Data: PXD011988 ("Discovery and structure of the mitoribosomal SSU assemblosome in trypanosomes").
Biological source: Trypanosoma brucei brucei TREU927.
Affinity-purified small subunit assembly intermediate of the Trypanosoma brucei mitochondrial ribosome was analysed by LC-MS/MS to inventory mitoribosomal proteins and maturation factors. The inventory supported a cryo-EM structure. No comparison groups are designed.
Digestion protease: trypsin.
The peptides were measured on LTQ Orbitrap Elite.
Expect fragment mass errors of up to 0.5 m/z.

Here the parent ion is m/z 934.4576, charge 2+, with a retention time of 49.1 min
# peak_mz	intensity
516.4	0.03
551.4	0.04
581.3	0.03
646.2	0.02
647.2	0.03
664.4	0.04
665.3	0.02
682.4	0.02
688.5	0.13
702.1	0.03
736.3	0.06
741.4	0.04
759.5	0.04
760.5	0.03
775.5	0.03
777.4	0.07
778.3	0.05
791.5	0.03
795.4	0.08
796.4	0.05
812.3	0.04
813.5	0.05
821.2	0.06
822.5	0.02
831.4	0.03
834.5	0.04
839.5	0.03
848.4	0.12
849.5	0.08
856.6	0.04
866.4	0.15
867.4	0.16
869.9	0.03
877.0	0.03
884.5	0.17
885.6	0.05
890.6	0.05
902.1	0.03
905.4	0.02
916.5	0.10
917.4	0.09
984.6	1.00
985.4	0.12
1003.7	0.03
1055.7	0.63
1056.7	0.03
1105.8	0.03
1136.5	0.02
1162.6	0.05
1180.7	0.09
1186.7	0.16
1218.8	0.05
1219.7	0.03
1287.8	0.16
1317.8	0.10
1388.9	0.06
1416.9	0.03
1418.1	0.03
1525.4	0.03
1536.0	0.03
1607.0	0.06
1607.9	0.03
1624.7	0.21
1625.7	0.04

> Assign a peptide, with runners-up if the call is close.
MNSFTTMAPQAPTFVPK (99%)

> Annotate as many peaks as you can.
m/z 581.3: b5
m/z 664.4: b6-H2O
m/z 682.4: b6
m/z 688.5: y6
m/z 759.5: y7
m/z 760.5: y7 isotope
m/z 795.4: b7-H2O
m/z 813.5: b7
m/z 866.4: b8-H2O
m/z 867.4: b8-NH3
m/z 884.5: b8
m/z 885.6: b8 isotope
m/z 984.6: y9
m/z 985.4: y9 isotope
m/z 1055.7: y10
m/z 1056.7: y10 isotope
m/z 1162.6: b11-H2O
m/z 1180.7: b11
m/z 1186.7: y11
m/z 1287.8: y12
m/z 1388.9: y13
m/z 1536.0: y14
m/z 1607.0: b15-H2O
m/z 1624.7: b15
m/z 1625.7: b15 isotope